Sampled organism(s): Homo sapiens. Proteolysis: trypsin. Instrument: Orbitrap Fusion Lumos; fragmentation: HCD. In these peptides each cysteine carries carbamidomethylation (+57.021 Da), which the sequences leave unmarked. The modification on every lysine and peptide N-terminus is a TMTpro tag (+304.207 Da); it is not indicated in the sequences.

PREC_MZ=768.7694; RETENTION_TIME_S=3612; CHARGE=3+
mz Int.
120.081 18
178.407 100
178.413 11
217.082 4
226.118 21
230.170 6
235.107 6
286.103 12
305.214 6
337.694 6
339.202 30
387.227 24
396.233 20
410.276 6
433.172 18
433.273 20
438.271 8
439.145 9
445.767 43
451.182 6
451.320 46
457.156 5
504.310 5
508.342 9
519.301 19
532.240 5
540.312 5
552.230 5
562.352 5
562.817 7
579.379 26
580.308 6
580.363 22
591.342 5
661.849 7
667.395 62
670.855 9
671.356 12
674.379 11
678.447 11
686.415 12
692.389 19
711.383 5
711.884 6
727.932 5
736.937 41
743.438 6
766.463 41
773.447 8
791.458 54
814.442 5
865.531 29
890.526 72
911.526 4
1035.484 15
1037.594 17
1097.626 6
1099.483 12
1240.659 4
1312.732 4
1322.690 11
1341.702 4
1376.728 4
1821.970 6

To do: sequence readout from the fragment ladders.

Neutral mass 2303.286 Da (precursor m/z 768.7694, 3+).

Here is the y series, read from the C-terminus and starting from water plus a proton (19.018):
y1 451.320: +432.302 = K(+304.21)
y2 580.363: +129.043 = E
y3 667.395: +87.032 = S
y4 766.463: +99.068 = V
y5 865.531: +99.068 = V
Intact peptide (MH+) less the final y ion: 1438.76 = residues left unassigned

Beginning at a proton (1.007), read the b ions from the N-terminus:
b1 433.273: +432.266 = Q with the terminal +304.21
b2 504.310: +71.037 = A
b3 591.342: +87.032 = S
b4 692.389: +101.047 = T
b5 791.458: +99.069 = V
b6 890.526: +99.068 = V
b7 1037.594: +147.068 = F

Given the precursor mass, the b ion at 1037.594 and the y ion at 865.531 break bonds that are 402.18 apart: residues left unassigned

Sequence with mass gaps: QASTVVF[402.18]VVSEK.

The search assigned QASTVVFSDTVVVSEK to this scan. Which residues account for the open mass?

402.18 = SDTV (calculated 402.175)
The whole peptide comes to 2303.287 Da, against 2303.286 measured.

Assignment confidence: confident
Explained peaks: b6 (890.526), y3 (667.395), b5 (791.458), y1 (451.320), y4 (766.463), y5 (865.531), y2 (580.363), b1 (433.273), b4 (692.389), immonium F (120.081), b7 (1037.594), b4-H2O (674.379), b10-H2O (1322.690), b5-H2O (773.447), int(FSDT) (451.182), tag ion (305.214), int(FS) (235.107), b2 (504.310), b3 (591.342), y2-H2O (562.352), int(DT) (217.082)
Likely co-fragmented peptide: QPGVGPASVM[+15.9949]VGNLVAGK (3+), giving y2 (508.342), y3 (579.379), y4 (678.447), b4 (686.415), b5 (743.438), b7 (911.526), b9 (1097.626)